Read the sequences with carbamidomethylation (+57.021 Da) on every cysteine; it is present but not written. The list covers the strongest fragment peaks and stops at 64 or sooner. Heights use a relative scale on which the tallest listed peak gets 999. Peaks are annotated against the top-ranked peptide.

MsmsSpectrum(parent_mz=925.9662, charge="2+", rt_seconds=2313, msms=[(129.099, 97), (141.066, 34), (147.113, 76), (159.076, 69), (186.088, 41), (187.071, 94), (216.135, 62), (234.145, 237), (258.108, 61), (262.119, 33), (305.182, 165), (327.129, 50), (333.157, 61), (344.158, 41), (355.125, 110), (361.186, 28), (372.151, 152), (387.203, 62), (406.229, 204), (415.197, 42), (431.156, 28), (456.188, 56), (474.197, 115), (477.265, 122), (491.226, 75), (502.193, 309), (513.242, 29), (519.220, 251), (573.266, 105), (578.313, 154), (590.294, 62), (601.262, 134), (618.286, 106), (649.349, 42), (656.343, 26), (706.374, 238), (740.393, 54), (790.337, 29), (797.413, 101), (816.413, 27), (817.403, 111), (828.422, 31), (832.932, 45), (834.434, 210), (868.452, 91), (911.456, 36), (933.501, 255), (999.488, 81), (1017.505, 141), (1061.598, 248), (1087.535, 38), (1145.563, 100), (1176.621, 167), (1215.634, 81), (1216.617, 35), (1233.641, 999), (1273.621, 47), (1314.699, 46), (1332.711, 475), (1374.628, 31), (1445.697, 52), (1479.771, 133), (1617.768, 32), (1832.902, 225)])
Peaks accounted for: 147.113 = y1 +K, 234.145 = y2 +S, 305.182 = y3 +A, 406.229 = y4 +T, 477.265 = y5 +A, 578.313 = y6 +T, 649.349 = y7 +A, 706.374 = y8 +G, 834.434 = y9 +Q, 933.501 = y10 +V, 1061.598 = y11 +K, 1176.621 = y12 +D, 1233.641 = y13 +G, 1332.711 = y14 +V, 1479.771 = y15 +F, 740.393 = y15²⁺, 797.413 = y16²⁺ +N, 832.932 = y17²⁺ +A, 868.452 = y18²⁺ +A, 187.071 = b2 +N[+0.9840]A, 258.108 = b3 +A, 372.151 = b4 +N, 519.220 = b5 +F, 618.286 = b6 +V, 790.337 = b8 +GD, 1017.505 = b10 +KV, 1145.563 = b11 +Q, 1273.621 = b13 +GA, 1445.697 = b15 +TA, 1617.768 = b17 +TA, 216.135 = y2-H2O, 816.413 = y9-H2O, 817.403 = y9-NH3, 1215.634 = y13-H2O, 1216.617 = y13-NH3, 1314.699 = y14-H2O, 355.125 = b4-NH3, 502.193 = b5-NH3, 601.262 = b6-NH3, 999.488 = b10-H2O, 159.076 = a2, 344.158 = a4, 491.226 = a5, 590.294 = a6, 186.088 = internal AN, 262.119 = internal NF, 333.157 = internal ANF, 361.186 = internal NFV
Candidate sequences:
- N[+0.9840]AANFVGDKVQGATATASK, probability 0.99
Modifications: deamidation on N1
Elemental formula: C78H127N23O29
Theoretical neutral mass: 1849.9170 Da
Error: +0.5 ppm
Cleavages seen: 18 of 18
Protein's organism: Sordaria macrospora
Measured neutral mass: 1849.918 Da
Order not fixed by the main ion series: none

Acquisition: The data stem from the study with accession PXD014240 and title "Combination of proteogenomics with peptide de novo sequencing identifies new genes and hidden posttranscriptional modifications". Derived from Sordaria macrospora. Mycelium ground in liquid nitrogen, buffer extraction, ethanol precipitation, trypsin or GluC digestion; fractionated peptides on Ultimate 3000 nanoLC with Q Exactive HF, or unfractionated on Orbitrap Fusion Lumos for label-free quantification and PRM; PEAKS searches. Recorded for this sample: strain: R19027 (wild type); genotype: wild type; genome: PRJNA391581; material: mycelium; time: 7 days; medium: BMM liquid medium; method: trypsin digestion, pH 8. Digested with trypsin.